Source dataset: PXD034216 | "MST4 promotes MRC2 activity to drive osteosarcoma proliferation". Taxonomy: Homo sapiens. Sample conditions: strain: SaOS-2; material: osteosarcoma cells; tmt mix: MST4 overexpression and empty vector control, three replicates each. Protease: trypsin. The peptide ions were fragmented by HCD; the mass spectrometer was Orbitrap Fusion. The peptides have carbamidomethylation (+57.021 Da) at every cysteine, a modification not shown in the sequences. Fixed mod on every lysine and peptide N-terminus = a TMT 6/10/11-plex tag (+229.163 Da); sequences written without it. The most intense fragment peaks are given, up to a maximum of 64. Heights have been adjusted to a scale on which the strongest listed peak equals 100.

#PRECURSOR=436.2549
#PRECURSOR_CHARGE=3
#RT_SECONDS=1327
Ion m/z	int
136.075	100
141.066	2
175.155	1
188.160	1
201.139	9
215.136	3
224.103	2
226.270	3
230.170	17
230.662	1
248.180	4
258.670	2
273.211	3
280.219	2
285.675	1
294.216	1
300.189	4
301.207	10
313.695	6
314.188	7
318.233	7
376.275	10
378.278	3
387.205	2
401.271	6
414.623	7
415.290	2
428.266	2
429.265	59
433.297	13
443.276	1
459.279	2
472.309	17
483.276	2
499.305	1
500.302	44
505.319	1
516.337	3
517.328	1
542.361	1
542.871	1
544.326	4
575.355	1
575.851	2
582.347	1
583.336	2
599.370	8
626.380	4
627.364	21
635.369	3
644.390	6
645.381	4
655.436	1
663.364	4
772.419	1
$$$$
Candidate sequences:
1) AQAYQT(-h2o)GK	very likely, 90%
Modifications: dehydration on T6; Chemical formula: C53[13C]8H97N13[15N]2O16; Precursor error: -1.4 ppm; Share of listed intensity explained: 79%; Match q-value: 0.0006; Precursor neutral mass: 1305.743 Da; Stretches of unproven order: none
Peak assignments: immonium Y 136.08, T(-h2o)G internal 141.07, tag ion 230.17, y(3)²⁺ 258.67, a(1) 273.21, b(1) 301.21, y(4)-H2O²⁺ 313.70, y(4)-NH3²⁺ 314.19, y(1) 376.28, a(2) 401.27, b(2) 429.27, y(2) 433.30, a(3) 472.31, b(3)-NH3 483.28, y(3)-NH3 499.31, b(3) 500.30, y(3) 516.34, y(4)-H2O 626.38, y(4)-NH3 627.36, a(4) 635.37, y(4) 644.39, b(4) 663.36